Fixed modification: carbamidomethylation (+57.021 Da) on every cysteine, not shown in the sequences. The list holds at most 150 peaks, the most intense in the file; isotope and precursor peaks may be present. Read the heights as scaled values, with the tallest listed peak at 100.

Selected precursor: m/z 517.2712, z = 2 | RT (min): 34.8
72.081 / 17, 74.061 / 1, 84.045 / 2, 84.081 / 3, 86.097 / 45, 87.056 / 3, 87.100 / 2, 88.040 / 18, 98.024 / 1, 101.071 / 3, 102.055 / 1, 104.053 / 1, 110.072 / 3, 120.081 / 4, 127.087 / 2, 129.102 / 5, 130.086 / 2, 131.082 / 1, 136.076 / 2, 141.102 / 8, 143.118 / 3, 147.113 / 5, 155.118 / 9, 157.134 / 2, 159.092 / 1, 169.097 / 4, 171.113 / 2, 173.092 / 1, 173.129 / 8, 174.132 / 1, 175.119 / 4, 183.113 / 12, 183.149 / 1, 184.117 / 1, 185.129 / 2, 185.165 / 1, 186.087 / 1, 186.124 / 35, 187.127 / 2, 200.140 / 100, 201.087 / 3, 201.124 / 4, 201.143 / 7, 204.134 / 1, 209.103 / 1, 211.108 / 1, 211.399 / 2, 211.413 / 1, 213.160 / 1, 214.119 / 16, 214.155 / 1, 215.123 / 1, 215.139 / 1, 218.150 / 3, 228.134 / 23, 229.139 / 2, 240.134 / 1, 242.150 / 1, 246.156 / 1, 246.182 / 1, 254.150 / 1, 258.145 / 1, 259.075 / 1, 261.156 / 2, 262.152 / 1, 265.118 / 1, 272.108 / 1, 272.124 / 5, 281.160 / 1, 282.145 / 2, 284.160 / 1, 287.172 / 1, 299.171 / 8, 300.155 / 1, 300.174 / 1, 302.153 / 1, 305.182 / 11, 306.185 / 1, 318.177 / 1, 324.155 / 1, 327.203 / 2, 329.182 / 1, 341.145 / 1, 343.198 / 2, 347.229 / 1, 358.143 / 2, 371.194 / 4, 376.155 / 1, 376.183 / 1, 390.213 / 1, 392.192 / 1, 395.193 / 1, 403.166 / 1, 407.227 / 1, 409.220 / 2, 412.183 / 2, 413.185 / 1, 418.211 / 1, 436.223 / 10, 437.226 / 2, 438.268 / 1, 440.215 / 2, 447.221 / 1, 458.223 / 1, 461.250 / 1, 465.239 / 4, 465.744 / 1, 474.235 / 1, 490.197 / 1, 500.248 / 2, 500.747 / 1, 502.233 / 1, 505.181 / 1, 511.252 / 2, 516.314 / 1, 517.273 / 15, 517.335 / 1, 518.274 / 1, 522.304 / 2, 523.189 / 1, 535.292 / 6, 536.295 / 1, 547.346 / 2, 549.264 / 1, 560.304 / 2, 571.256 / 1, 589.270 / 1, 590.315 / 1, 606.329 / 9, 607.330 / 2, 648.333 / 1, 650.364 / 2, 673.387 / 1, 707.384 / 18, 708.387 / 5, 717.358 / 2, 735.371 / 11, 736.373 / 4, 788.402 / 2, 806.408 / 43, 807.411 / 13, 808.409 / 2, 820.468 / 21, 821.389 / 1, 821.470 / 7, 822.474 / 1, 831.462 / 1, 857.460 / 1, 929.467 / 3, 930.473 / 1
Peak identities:
mz,ion
147.113,y(1) +K
218.150,y(2) +A
305.182,y(3) +S
436.223,y(4) +M
535.292,y(5) +V
606.329,y(6) +A
735.371,y(7) +E
806.408,y(8) +A
228.134,b(2) +NI
299.171,b(3) +A
129.102,y(1)-H2O
130.086,y(1)-NH3
201.124,y(2)-NH3
287.172,y(3)-H2O
418.211,y(4)-H2O
717.358,y(7)-H2O
788.402,y(8)-H2O
395.193,y(8)-NH3++
211.108,b(2)-NH3
281.160,b(3)-H2O
282.145,b(3)-NH3
87.056,a(1)
200.140,a(2)
517.273,precursor++
143.118,int. AV-CO
157.134,int. IA-CO
171.113,int. AV
173.092,int. AE-CO
185.129,int. IA
201.087,int. AE
272.124,int. AEA
300.155,int. EAV
302.153,int. AVM
371.194,int. AEAV
72.081,imm(V)
84.045,imm(E-H2O)
84.081,imm(K-NH3)
86.097,imm(L/I)
102.055,imm(E)
104.053,imm(M)
87.100,imm(L/I) isotope
201.143,a(2) isotope
229.139,b(2) isotope
300.174,b(3) isotope
306.185,y(3) isotope
437.226,y(4) isotope
536.295,y(5) isotope
607.330,y(6) isotope
736.373,y(7) isotope
807.411,y(8) isotope
808.409,y(8) 2nd isotope
Proposed peptide: NIAEAVMSAK
ID confidence: confident
PTMs: none
Share of listed intensity explained: 59%
Backbone bonds with an ion: 8 of 9
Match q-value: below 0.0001
Species: Cupriavidus necator
Order taken from the database: N1-I2
Probable co-eluting peptide: NVIGQIYAR (2+, m/z 517.29): y(1) 175.119, b(2) 214.119, y(2) 246.156, b(3) 327.203, y(3) 409.220, y(4) 522.304, y(5) 650.364, y(6) 707.384, y(7) 820.468

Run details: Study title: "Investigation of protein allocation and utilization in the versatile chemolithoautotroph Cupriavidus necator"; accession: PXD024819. The analysed material came from Cupriavidus necator H16. The proteins underwent trypsin digestion. Fragmentation: HCD; instrument: Q Exactive HF.